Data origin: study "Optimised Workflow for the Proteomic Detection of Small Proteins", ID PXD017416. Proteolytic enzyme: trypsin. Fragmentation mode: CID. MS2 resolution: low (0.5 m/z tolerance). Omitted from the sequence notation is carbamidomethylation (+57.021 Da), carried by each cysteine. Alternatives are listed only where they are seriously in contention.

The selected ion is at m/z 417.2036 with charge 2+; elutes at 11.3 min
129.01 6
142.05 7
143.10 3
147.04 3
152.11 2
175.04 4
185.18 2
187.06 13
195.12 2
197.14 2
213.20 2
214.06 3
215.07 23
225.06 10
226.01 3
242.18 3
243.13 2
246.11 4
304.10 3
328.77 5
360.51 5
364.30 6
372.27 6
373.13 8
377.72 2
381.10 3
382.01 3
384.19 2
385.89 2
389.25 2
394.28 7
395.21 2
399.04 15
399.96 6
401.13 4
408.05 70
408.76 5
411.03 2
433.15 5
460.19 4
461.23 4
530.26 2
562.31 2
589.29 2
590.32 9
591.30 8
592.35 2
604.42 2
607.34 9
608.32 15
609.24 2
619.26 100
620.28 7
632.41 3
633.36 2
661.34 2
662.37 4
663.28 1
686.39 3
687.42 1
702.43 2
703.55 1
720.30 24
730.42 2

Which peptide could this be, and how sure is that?
* ITGEEER (prob. 0.99)

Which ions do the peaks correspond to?
619.26 y5, 408.05 precursor-H2O++, 720.30 y6, 215.07 b2, 187.06 a2, 373.13 a4, 620.28 y5 isotope, 433.15 y3, 175.04 y1, 304.10 y2, 197.14 b2-H2O